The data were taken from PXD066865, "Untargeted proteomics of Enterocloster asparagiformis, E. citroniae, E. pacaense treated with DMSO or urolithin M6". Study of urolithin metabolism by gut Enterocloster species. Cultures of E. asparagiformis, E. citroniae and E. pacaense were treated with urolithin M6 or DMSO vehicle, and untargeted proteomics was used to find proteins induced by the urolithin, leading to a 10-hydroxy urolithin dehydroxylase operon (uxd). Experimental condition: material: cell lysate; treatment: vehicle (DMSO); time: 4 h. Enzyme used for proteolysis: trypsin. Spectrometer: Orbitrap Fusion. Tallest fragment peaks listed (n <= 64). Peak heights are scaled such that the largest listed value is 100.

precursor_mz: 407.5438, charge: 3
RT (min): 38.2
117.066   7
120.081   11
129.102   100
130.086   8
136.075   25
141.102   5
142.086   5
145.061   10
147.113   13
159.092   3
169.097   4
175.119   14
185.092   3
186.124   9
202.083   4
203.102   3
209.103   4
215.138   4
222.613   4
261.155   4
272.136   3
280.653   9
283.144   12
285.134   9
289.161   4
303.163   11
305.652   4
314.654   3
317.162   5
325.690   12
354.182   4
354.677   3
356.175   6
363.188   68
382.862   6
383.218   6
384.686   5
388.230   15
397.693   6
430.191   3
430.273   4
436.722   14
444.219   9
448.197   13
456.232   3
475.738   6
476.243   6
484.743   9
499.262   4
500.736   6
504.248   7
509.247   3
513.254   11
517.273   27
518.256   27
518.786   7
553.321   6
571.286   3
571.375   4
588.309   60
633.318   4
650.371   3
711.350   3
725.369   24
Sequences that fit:
* GKYFHAEVNR | 0.99
Mods: none; Error: -0.2 ppm; Cleavages seen: 8 of 9; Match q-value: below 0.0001
Annotation:
117.066   7 [n/a]
120.081   11 [F immonium]
129.102   100 [n/a]
130.086   8 [n/a]
136.075   25 [Y immonium]
141.102   5 [n/a]
142.086   5 [n/a]
145.061   10 [n/a]
147.113   13 [n/a]
159.092   3 [n/a]
169.097   4 [b2-NH3]
175.119   14 [y1]
185.092   3 [n/a]
186.124   9 [b2]
202.083   4 [n/a]
203.102   3 [n/a]
209.103   4 [internal HA]
215.138   4 [n/a]
222.613   4 [n/a]
261.155   4 [n/a]
272.136   3 [y2-NH3]
280.653   9 [n/a]
283.144   12 [n/a]
285.134   9 [internal FH]
289.161   4 [y2]
303.163   11 [n/a]
305.652   4 [n/a]
314.654   3 [n/a]
317.162   5 [b5²⁺]
325.690   12 [n/a]
354.182   4 [y6-H2O²⁺]
354.677   3 [y6-NH3²⁺]
356.175   6 [n/a]
363.188   68 [y6²⁺]
382.862   6 [n/a]
383.218   6 [n/a]
384.686   5 [n/a]
388.230   15 [y3]
397.693   6 [n/a]
430.191   3 [n/a]
430.273   4 [n/a]
436.722   14 [y7²⁺]
444.219   9 [n/a]
448.197   13 [internal YFH]
456.232   3 [n/a]
475.738   6 [n/a]
476.243   6 [n/a]
484.743   9 [n/a]
499.262   4 [y4-H2O]
500.736   6 [n/a]
504.248   7 [n/a]
509.247   3 [y8-H2O²⁺]
513.254   11 [n/a]
517.273   27 [y4]
518.256   27 [y8²⁺]
518.786   7 [n/a]
553.321   6 [n/a]
571.286   3 [y5-NH3]
571.375   4 [n/a]
588.309   60 [y5]
633.318   4 [b5]
650.371   3 [n/a]
711.350   3 [n/a]
725.369   24 [y6]